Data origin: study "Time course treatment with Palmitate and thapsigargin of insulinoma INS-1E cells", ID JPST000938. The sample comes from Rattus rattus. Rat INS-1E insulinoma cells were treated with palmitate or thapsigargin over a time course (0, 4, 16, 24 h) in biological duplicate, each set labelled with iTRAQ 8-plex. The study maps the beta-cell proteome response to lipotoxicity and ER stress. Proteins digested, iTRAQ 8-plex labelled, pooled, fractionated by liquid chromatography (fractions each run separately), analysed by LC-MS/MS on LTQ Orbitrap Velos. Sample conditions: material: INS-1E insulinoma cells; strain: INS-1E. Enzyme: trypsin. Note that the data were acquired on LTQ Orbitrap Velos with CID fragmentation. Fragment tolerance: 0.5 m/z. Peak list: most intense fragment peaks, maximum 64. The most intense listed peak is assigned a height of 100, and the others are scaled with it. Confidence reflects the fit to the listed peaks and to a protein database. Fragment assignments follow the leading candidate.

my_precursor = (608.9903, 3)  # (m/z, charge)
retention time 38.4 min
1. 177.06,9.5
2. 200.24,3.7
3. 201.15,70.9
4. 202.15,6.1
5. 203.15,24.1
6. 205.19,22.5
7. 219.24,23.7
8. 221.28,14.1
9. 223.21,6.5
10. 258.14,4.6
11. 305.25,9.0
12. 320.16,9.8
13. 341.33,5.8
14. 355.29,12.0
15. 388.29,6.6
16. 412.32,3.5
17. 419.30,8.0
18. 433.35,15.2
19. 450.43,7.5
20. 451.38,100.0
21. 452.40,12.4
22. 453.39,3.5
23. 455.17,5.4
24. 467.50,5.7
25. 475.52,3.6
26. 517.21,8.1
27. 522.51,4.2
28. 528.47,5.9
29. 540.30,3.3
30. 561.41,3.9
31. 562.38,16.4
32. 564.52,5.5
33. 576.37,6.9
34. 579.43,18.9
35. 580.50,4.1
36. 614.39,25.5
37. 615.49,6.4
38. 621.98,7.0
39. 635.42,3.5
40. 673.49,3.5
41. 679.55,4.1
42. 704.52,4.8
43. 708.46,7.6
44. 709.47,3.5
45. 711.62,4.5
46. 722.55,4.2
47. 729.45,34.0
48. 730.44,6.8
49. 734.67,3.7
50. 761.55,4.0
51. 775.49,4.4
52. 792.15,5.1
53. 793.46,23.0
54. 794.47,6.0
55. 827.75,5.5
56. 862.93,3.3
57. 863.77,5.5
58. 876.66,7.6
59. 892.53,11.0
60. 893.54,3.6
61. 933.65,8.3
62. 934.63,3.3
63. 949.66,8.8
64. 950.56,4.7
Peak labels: 451.38 = y1, 614.39 = y2, 729.45 = y3, 876.66 = y4, 933.65 = y5, 467.50 = y5++, 517.21 = y6++, 433.35 = b1, 635.42 = b3, 722.55 = b4, 793.46 = b5, 892.53 = b6, 949.66 = b7, 452.40 = y1 13C, 615.49 = y2 13C, 730.44 = y3 13C, 794.47 = b5 13C, 893.54 = b6 13C, 934.63 = y5 13C, 950.56 = b7 13C
Suggested sequence: [+304.2054]-QDSSAVGFDYK[+304.2054] - 0.99
Modified residues: an iTRAQ 8-plex tag on the N-terminus and an iTRAQ 8-plex tag on K11 | Chemical formula: C67[13C]14H125N19[15N]2O26 | Monoisotopic mass: 1823.9515 Da | Mass error: -1.3 ppm | Matched intensity: 43% | Bonds covered: 9 of 10 | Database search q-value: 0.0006 | From protein: Src substrate cortactin (Cttn, D3ZGE6) | Neutral mass: 1823.949 Da | Order not fixed by the main ion series: D2-S3